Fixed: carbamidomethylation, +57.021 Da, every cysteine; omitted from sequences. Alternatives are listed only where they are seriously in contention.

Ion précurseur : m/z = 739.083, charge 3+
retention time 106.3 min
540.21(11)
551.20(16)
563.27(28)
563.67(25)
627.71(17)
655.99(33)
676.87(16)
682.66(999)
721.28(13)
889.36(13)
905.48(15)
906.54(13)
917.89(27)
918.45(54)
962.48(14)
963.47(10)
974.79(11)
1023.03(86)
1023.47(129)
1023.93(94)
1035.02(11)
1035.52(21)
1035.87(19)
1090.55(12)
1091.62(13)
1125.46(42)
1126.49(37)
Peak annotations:
- y9, 1125.46
- y9(2+), 563.27
- y11(2+), 655.99
- y16(2+), 918.45
- y18(2+), 1023.47
- y18(3+), 682.66
- b10, 962.48
- b11, 1090.55
- b19(2+), 1035.52
- b10 M+1, 963.47
- y9 M+1, 1126.49
Best match: GLPLGLQLIGKPFDEETLFK
Match probability: 90%
Cleavages seen: 6 of 19 | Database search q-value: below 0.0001 | Measured neutral mass: 2214.227 Da

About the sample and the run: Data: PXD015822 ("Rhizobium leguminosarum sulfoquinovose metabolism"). Taxon: Rhizobium cf. leguminosarum. Proteolysis was carried out with trypsin. Note that the data were acquired on LTQ Orbitrap Elite with CID fragmentation. Expect fragment mass errors of up to 0.5 m/z.